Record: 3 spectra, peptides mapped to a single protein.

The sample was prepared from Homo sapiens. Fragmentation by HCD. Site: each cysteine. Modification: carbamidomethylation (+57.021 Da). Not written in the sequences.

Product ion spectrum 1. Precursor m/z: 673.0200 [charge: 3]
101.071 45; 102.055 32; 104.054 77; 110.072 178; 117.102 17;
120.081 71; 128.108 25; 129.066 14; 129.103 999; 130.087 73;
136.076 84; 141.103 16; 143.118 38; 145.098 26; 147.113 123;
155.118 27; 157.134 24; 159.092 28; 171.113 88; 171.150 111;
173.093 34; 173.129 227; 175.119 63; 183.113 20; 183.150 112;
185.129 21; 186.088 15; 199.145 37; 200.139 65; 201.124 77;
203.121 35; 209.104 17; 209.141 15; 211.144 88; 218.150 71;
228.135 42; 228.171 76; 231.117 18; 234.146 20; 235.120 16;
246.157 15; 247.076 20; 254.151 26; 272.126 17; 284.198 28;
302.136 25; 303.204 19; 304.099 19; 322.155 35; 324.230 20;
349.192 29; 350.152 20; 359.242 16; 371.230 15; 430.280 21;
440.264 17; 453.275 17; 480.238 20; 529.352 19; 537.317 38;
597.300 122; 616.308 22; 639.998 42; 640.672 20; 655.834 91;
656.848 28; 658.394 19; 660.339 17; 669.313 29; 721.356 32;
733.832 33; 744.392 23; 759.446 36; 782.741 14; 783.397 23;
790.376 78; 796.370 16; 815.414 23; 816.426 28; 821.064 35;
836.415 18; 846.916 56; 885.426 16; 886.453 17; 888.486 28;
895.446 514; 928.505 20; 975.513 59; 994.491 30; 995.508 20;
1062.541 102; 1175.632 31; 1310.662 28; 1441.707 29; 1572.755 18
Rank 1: VKPLLQ(deam)VSRQEEEMMAK, 95%; VKPLLQVSRQ(deam)EEEMMAK, 5%
Too few site-determining ions to place the modification firmly.
Ions assigned, assuming the first:
101.071,imm. Q
102.055,imm. E
104.054,imm. M
129.103,y(1)-H2O
130.087,y(1)-NH3
147.113,y(1)
200.139,y(2)-H2O
201.124,y(2)-NH3
211.144,b(2)-NH3
218.150,y(2)
228.171,b(2)
324.230,PLL internal
349.192,y(3)
453.275,PLLQ(deam) internal
597.300,y(15) 3+
639.998,y(16) 3+
669.313,y(11) 2+
733.832,y(12) 2+
790.376,y(13) 2+
846.916,y(14) 2+
895.446,y(15) 2+

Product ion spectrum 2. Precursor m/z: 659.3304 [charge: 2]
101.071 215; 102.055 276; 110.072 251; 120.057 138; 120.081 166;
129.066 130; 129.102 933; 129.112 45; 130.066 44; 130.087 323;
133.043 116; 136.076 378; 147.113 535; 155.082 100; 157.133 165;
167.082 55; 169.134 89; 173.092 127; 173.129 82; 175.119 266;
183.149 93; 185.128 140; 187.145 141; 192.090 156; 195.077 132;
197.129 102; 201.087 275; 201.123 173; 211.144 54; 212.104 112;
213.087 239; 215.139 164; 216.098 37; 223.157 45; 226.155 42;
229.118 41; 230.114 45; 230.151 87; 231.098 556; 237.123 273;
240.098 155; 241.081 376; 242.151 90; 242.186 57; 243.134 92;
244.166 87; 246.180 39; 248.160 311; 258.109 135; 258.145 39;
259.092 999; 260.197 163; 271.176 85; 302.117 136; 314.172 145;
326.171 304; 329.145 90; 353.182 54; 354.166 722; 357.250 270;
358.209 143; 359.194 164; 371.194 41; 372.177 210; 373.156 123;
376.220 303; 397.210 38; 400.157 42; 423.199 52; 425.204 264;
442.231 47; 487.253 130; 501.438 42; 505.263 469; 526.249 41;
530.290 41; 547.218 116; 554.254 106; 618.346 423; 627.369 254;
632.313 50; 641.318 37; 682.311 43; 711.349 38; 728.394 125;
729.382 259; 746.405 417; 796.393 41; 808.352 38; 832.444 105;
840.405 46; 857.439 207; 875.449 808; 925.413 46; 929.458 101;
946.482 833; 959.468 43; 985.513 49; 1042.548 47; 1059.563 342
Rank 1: EELAEQLEQTK, 99%
Ions assigned:
101.071,imm. Q
102.055,a(1)
129.102,y(1)-H2O
130.087,y(1)-NH3
147.113,y(1)
157.133,LA-CO internal
173.092,AE-CO internal
185.128,LA internal
201.087,AE internal
212.104,QT-H2O internal
215.139,EL-CO internal
230.114,QT internal
230.151,y(2)-H2O
231.098,a(2)
240.098,EQ-H2O internal
241.081,b(2)-H2O
242.151,QL internal
243.134,EL internal
248.160,y(2)
258.109,EQ internal
259.092,b(2)
314.172,ELA internal
329.145,AEQ internal
353.182,EQL-H2O internal
354.166,b(3)-H2O
358.209,y(3)-H2O
359.194,y(3)-NH3
371.194,EQL internal
372.177,b(3)
376.220,y(3)
425.204,b(4)-H2O
442.231,LAEQ internal
487.253,y(4)-H2O
505.263,y(4)
530.290,y(9) 2+
618.346,y(5)
682.311,b(6)-H2O
728.394,y(6)-H2O
729.382,y(6)-NH3
746.405,y(6)
857.439,y(7)-H2O
875.449,y(7)
925.413,b(8)-NH3
929.458,y(8)-NH3
946.482,y(8)
1042.548,y(9)-NH3
1059.563,y(9)

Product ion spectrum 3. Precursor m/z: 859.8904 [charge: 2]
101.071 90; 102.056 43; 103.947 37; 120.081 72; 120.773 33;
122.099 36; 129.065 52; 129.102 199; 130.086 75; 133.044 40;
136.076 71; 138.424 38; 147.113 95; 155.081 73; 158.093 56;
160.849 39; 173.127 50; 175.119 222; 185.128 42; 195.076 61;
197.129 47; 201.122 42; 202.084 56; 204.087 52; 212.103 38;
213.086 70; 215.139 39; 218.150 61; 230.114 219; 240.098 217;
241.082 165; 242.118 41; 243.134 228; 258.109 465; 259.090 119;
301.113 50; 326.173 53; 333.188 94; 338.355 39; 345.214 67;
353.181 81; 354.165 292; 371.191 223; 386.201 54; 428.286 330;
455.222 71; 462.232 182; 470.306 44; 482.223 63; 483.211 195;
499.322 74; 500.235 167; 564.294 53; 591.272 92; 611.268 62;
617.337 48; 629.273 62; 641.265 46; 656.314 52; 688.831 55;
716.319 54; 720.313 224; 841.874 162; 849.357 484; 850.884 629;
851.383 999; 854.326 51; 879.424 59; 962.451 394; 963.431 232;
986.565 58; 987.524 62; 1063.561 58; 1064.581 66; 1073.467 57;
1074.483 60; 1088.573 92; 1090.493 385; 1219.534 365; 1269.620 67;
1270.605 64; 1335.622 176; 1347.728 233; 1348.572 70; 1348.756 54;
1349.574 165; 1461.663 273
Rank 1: QELEEQLEEEESAR, 99%
Ions assigned:
101.071,a(1)
102.056,imm. E
158.093,y(1)-NH3
175.119,y(1)
215.139,EL-CO internal
230.114,a(2)
240.098,b(2)-H2O
241.082,b(2)-NH3
243.134,EL internal
258.109,b(2)
259.090,EE internal
333.188,y(3)
353.181,b(3)-H2O
354.165,b(3)-NH3
371.191,b(3)
462.232,y(4)
482.223,b(4)-H2O
483.211,b(4)-NH3
500.235,b(4)
591.272,y(5)
611.268,b(5)-H2O
629.273,b(5)
720.313,y(6)
849.357,y(7)
850.884,p-H2O 2+
851.383,p-NH3 2+
962.451,y(8)
1073.467,y(9)-NH3
1090.493,y(9)
1219.534,y(10)
1348.572,y(11)
1461.663,y(12)

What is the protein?
Myosin-9 (MYH9, P35579).